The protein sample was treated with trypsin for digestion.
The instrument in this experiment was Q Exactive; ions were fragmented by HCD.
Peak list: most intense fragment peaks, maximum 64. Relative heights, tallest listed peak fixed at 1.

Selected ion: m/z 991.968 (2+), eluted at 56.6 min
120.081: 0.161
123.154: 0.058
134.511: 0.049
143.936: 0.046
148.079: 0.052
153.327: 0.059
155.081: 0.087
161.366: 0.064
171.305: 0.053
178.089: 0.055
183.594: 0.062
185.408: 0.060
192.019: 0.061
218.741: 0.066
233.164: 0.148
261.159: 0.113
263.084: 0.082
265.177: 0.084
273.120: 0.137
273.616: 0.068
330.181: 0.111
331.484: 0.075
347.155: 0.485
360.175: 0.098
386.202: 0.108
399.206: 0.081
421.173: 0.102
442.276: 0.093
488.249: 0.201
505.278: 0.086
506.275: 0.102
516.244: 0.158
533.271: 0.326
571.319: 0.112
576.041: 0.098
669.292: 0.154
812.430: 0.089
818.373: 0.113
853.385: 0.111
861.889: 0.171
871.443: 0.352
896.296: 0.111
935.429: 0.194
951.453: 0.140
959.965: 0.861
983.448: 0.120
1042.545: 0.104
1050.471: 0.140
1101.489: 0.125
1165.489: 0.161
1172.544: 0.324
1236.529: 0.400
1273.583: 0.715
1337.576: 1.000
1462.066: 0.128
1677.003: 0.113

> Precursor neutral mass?
1981.921 Da, which is the difference m/z − 1.00728 multiplied by 2.

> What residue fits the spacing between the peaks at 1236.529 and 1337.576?
The separation is 101.047, consistent with threonine (T) at residue mass 101.048.

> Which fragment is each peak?
506.275 → y(4)
1050.471 → y(8)
1165.489 → y(9)
1236.529 → y(10)
1337.576 → y(11)
669.292 → y(11)²⁺
818.373 → y(14)²⁺
861.889 → y(15)²⁺
261.159 → b(2)
533.271 → b(5)
442.276 → y(4)-CH4SO
571.319 → y(5)-CH4SO
871.443 → y(7)-CH4SO
1101.489 → y(9)-CH4SO
1273.583 → y(11)-CH4SO
330.181 → b(3)-H2O
516.244 → b(5)-NH3
233.164 → a(2)
505.278 → a(5)
959.965 → parent-CH4SO²⁺
983.448 → parent-NH3²⁺
273.120 → internal SAN
386.202 → internal SANI
120.081 → immonium F

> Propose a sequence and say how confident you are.
IFSANITADDHYEM(+15.99)LAR - confident, 99%

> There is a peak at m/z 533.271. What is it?
m/z 533.271 is identified as b(5), representing the first 5 residues (IFSAN), charge 1+.